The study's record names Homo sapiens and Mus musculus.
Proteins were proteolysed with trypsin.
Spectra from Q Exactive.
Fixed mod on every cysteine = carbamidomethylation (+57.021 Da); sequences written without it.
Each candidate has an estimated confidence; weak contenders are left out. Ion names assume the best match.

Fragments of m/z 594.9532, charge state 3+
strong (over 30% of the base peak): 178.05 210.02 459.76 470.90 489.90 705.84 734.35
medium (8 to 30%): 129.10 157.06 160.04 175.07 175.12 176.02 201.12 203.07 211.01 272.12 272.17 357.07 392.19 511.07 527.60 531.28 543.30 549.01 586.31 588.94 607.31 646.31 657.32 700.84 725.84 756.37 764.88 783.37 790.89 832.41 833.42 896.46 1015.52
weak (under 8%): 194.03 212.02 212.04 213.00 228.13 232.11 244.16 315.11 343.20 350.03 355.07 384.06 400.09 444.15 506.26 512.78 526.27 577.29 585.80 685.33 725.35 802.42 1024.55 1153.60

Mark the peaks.
175.07 a2, 175.12 y1, 203.07 b2, 228.13 int. NL, 315.11 int. GPC, 392.19 y6²⁺, 444.15 int. GPCE, 489.90 y12³⁺, 512.78 y8²⁺, 527.60 y13³⁺, 531.28 y4, 577.29 y9²⁺, 588.94 precursor-H2O³⁺, 646.31 y5, 657.32 y10²⁺, 705.84 y11²⁺, 725.35 y12-H2O²⁺, 725.84 y12-NH3²⁺, 734.35 y12²⁺, 783.37 y6, 790.89 y13²⁺, 896.46 y7, 1024.55 y8, 1153.60 y9

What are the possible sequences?
SDLGPCEKIHDENLR
Chance of being right: 99%
Could also be: nothing close